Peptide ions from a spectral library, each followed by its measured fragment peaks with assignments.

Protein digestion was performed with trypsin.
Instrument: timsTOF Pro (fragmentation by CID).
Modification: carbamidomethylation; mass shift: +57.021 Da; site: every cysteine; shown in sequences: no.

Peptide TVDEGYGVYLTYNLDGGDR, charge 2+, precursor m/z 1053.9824
2106.9526(100) (precursor),
821.3614(13) (b8),
1286.5898(10) (y11),
2088.9495(9),
2106.0608(6),
803.3596(5) (b8-18),
1010.4555(5) (y9),
1426.7106(5),
1045.4587(4) (precursor-17^2+),
954.4257(4),
746.3404(4) (y7),
722.2948(3) (b7),
1424.7021(3) (y13-18),
1124.5367(3) (y10 iso1),
665.2691(3) (b6),
985.4335(3),
647.2610(3) (b6-18),
1123.5304(3) (y10),
1011.4277(3),
909.4154(2) (y8),
984.4305(2) (b9),
805.3593(2),
793.3610(2),
998.4567(2),
910.3870(2),
1098.5135(2),
1442.6941(2) (y13),
639.2983(2),
1056.4025(2),
502.2058(2) (b5),
404.1842(2) (y4),
1097.5299(2) (b10),
832.3970(2),
633.3001(1),
760.8491(1),
502.0539(1),
784.3059(1),
451.9323(1),
593.2539(1),
1047.3909(1)
Reliability: almost certain, 99%